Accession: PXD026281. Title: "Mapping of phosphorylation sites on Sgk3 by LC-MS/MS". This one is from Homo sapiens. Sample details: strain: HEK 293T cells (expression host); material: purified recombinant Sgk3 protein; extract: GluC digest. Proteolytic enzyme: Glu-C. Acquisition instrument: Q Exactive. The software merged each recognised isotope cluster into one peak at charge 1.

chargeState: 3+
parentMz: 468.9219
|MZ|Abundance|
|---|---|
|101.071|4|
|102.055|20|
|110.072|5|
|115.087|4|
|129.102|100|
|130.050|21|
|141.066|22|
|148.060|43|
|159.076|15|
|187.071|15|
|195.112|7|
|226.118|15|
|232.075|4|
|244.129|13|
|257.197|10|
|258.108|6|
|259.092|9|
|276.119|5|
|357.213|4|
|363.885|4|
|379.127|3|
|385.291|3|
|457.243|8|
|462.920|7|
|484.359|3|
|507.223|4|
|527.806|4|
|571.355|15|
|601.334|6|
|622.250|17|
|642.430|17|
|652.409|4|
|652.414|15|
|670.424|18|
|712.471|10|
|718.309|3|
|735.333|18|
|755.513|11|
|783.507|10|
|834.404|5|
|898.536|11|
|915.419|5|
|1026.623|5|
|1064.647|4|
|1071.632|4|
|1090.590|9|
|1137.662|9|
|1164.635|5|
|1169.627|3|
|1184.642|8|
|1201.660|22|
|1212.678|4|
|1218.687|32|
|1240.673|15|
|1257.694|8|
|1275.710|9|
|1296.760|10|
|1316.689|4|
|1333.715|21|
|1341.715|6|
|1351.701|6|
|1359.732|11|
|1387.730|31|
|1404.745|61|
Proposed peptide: ADKKKVLDKCQE
Posterior probability: 0.99
Also possible: none in contention
PTMs: none
Molecular formula: C59H105N17O20S
Mass error: -0.3 ppm
Matched intensity: 63%
Protein match: Heat shock 70 kDa protein 1A (HSPA1A, P0DMV8)
Residues: 565-576
Species: Homo sapiens
Observed mass: 1403.744 Da
Order taken from the database: none
Assigned peaks: 148.060 = y1 +E; 276.119 = y2 +Q; 379.127 = y3 +C; 507.223 = y4 +K; 622.250 = y5 +D; 735.333 = y6 +L; 834.404 = y7 +V; 1090.590 = y9 +KK; 1218.687 = y10 +K; 1333.715 = y11 +D; 187.071 = b2 +AD; 571.355 = b5 +KKK; 670.424 = b6 +V; 783.507 = b7 +L; 898.536 = b8 +D; 1026.623 = b9 +K; 1257.694 = b11 +CQ; 130.050 = y1-H2O; 258.108 = y2-H2O; 259.092 = y2-NH3; 718.309 = y6-NH3; 1201.660 = y10-NH3; 601.334 = y10-NH3++; 1316.689 = y11-NH3; 652.414 = b6-H2O; 1240.673 = b11-NH3; 159.076 = a2; 642.430 = a6; 755.513 = a7; 462.920 = prec-H2O+++; 1404.745 = prec; 232.075 = internal-CQ; 244.129 = internal-DK; 257.197 = internal-KK; 357.213 = internal-LDK; 385.291 = internal-KKK; 484.359 = internal-KKKV; 101.071 = imm(Q); 102.055 = imm(E)